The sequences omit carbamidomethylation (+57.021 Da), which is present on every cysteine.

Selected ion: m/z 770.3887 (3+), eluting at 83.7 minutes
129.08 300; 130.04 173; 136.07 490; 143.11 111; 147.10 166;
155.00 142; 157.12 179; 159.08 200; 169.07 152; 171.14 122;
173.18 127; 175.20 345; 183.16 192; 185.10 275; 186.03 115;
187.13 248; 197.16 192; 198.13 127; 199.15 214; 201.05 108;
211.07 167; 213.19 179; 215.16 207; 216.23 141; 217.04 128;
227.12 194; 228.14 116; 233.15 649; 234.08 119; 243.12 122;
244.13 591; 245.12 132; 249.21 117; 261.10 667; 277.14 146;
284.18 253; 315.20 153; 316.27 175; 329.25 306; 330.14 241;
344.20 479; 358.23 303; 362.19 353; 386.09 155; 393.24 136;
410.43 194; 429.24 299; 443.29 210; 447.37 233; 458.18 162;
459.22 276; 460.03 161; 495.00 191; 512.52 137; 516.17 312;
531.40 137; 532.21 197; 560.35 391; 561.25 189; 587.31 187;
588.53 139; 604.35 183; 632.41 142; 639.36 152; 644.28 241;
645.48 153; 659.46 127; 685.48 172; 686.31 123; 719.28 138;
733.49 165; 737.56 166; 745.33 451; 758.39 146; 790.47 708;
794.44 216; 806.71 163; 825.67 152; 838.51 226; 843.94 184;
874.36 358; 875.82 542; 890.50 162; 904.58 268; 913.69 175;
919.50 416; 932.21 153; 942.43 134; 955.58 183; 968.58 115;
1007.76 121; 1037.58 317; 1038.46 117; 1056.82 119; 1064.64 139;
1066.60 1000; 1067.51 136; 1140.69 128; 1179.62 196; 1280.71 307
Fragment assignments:
y1 +K: 147.10
y2 +P: 244.13
y3 +A: 315.20
y5 +GS: 459.22
y6 +G: 516.17
y7 +A: 587.31
y8 +G: 644.28
y9 +T: 745.33
y10 +E: 874.36
y11 +Y: 1037.58
y13++ +GL: 604.35
y19++: 875.82
b2 +M[+15.9949]L: 261.10
b5 +SIV: 560.35
y1-H2O: 129.08
y2-NH3: 227.12
b2-H2O: 243.12
b6-H2O: 639.36
a2: 233.15
immonium Y: 136.07
b5 isotope: 561.25
y11 isotope: 1038.46
Candidate sequences:
#1 M[+15.9949]LSIVPLM[+15.9949]AGGGLYETGAGGSAPK [99%]
Elemental formula: C100H165N25O33S2; Intensity explained: 31%; Observed mass: 2308.144 Da; Residues whose order the peaks leave open: M1-L2, S3-V5, P6-G11, G12-L13, G20-S21

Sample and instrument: Organism: Mycolicibacterium smegmatis. The sample: material: whole cells; medium: Middlebrook 7H9; time: mid-exponential phase (OD600 0.8); genotype: wild type. The digest was prepared with trypsin. The instrument in this experiment was Orbitrap Fusion. Fragment masses are of low resolution, good to about 0.5 m/z.